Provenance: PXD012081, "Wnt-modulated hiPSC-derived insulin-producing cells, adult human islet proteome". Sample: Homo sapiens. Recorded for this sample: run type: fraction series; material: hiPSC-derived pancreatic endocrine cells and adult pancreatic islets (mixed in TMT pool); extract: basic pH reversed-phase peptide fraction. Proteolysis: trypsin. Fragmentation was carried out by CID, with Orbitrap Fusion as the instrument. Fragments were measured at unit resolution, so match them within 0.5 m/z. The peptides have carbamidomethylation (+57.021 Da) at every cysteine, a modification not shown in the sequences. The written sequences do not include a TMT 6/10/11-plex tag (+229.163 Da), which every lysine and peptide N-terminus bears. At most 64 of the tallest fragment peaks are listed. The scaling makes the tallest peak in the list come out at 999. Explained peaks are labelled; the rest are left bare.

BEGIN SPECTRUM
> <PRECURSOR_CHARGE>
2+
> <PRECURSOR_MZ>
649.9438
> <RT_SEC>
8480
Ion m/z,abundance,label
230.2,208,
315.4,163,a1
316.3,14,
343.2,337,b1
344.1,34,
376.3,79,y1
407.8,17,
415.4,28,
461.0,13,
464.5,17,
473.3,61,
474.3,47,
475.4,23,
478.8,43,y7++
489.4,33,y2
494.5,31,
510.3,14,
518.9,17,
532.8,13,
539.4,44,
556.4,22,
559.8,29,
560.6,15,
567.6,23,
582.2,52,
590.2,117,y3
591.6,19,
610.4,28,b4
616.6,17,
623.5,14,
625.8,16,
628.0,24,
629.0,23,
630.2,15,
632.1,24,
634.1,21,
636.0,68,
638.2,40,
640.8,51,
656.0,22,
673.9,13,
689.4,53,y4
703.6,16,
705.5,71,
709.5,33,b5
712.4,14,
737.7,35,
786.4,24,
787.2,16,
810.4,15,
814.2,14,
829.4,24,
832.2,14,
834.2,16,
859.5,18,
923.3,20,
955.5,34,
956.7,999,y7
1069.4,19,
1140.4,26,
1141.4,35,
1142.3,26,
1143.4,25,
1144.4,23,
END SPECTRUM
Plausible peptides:
* IPGLVTLK, 0.99
Modifications: only the fixed ones
Calculated monoisotopic mass: 1297.8739 Da
Precursor mass error: -0.7 ppm
Share of listed intensity explained: 54%
Bonds covered: 5 of 7
Order taken from the database: P2-L4